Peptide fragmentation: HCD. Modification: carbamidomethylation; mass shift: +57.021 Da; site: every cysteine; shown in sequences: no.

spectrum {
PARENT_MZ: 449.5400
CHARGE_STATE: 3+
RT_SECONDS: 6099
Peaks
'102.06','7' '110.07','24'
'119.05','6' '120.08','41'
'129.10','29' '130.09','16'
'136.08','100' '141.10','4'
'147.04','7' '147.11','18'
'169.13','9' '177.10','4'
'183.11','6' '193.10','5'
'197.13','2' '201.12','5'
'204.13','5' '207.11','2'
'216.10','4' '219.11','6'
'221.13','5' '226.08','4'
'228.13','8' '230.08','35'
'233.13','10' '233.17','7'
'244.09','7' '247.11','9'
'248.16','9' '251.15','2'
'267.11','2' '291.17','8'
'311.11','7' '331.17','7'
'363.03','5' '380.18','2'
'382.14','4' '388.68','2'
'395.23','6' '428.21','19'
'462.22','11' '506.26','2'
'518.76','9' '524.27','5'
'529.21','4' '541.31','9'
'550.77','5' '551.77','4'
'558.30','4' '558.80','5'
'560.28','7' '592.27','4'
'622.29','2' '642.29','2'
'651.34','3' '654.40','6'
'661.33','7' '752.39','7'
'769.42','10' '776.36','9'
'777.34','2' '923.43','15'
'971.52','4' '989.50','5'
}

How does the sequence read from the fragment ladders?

Precursor neutral mass is 1345.598 Da (m/z 449.5400, charge state 3+).

y ions read from the C-terminal end; the starting point is water plus a proton (19.018):
y1 147.11: +128.09 = K
y2 248.16: +101.05 = T
y3 395.23: +147.07 = F
y4 524.27: +129.04 = E
y5 661.33: +137.06 = H
y6 776.36: +115.03 = D
y7 923.43: +147.07 = F
MH+ minus the last y ion: 423.18 = an unread stretch

The steps fix (423.18 Da)FDHEFTK, where a mass stands for residues that they leave open.

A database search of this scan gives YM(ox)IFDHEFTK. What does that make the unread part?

YM(ox)I accounts for the 423.18 gap (calc. 423.183).
Calculated mass 1345.601 Da; observed 1345.598 Da.

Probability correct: 99%
Matched peaks: E immonium (102.06); H immonium (110.07); F immonium (120.08); y1-H2O (129.10); y1-NH3 (130.09); Y immonium (136.08); y1 (147.11); b2-CH4SO (247.11); y2 (248.16); HE internal (267.11); b2 (311.11); y5^2 (331.17); y6-NH3^2 (380.18); DHE internal (382.14); y6^2 (388.68); y3 (395.23); y7^2 (462.22); y4-H2O (506.26); y8^2 (518.76); y4 (524.27); FDHE internal (529.21); y9-CH4SO^2 (560.28); y9^2 (592.27); b5-CH4SO (622.29); y5 (661.33); y6 (776.36); y7 (923.43)